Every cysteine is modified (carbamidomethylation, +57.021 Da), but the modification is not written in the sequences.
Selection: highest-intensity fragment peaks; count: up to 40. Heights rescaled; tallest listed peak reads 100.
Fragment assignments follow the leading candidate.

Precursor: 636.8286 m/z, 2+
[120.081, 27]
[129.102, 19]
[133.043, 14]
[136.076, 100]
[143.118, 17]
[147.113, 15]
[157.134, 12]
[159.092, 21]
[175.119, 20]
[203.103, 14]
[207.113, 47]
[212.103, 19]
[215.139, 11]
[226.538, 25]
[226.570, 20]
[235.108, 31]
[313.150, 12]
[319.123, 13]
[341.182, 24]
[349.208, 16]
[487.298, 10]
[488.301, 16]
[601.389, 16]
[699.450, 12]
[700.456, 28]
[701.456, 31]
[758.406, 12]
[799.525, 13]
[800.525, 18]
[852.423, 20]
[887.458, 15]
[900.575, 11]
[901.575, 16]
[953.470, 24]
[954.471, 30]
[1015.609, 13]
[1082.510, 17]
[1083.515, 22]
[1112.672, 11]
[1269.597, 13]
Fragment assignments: 147.11 [y1 +K] | 349.21 [y3 +TT] | 758.41 [y6 +YFV] | 887.46 [y7 +E] | 129.10 [y1-H2O] | 120.08 [imm. F] | 136.08 [imm. Y]
Assignment: QSGIEYFVTTK (strong, 90%)
Chemical formula: C58H89N13O19 | Calculated monoisotopic mass: 1271.6398 Da | Precursor mass error: +2.3 ppm | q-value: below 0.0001 | From protein: Alpha-mannosidase (Ferpe_1013, H9UC79) | Residues: 382-392 | Protein's organism: Fervidobacterium pennivorans | Measured neutral mass: 1271.643 Da | Order not fixed by the main ion series: Q1-I4, Y6-V8

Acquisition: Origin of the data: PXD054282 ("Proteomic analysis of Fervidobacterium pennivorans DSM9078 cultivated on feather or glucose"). The sample was taken from Fervidobacterium pennivorans DSM 9078. The digesting enzyme was trypsin. The peptides were measured on Orbitrap Exploris 480.